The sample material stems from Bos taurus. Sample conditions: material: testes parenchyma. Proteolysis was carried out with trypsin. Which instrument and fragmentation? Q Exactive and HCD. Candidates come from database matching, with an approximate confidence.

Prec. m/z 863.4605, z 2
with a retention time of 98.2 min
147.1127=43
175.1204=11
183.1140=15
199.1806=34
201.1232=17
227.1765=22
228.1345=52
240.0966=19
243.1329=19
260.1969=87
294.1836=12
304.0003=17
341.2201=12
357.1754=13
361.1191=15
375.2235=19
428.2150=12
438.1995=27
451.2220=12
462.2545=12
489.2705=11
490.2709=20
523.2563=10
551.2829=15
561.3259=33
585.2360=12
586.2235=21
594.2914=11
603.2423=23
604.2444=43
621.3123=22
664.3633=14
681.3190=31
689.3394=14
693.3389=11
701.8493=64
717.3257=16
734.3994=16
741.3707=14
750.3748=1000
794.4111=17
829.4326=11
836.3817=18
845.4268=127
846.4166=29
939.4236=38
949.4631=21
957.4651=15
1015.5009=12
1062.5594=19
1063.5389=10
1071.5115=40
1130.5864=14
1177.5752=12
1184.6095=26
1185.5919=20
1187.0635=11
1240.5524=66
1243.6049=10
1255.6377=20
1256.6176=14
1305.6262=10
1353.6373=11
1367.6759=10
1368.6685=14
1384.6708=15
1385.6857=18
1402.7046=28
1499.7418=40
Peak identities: 147.1127 is y1 +K | 260.1969 is y2 +L | 375.2235 is y3 +D | 462.2545 is y4 +S | 561.3259 is y5 +V | 836.3817 is y7 +C(cam)D | 949.4631 is y8 +L | 1062.5594 is y9 +I | 1177.5752 is y10 +D | 1305.6262 is y11 +Q | 1402.7046 is y12 +P | 701.8493 is y12^2 | 1499.7418 is y13 +P | 750.3748 is y13^2 | 227.1765 is b2 +LI | 664.3633 is b6 | 523.2563 is y9-NH3^2 | 1384.6708 is y12-H2O | 693.3389 is y12-NH3^2 | 741.3707 is y13-H2O^2 | 199.1806 is a2 | 357.1754 is internal-QDI | 438.1995 is internal-PPQD | 551.2829 is internal-PPQDI | 1385.6857 is y12-H2O iso1
Best match: LIPPQDILC(cam)DVSDLK
Certainty: 0.99
Formula: C76H128N18O25S; Calculated mass: 1724.9019 Da; Precursor mass error: +2.6 ppm; Cleavages seen: 12 of 14; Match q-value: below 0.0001; Organism: Bos taurus; Neutral mass: 1724.906 Da; Order not fixed by the main ion series: C9-D10
Likely also present: LNLEAINYLSAGGDFK, charge 2, m/z 862.95; its peaks: 228.1345 is b2 | 294.1836 is y2 | 341.2201 is b3 | 594.2914 is y6 | 681.3190 is y7 | 957.4651 is y9 | 1071.5115 is y10 | 1255.6377 is y12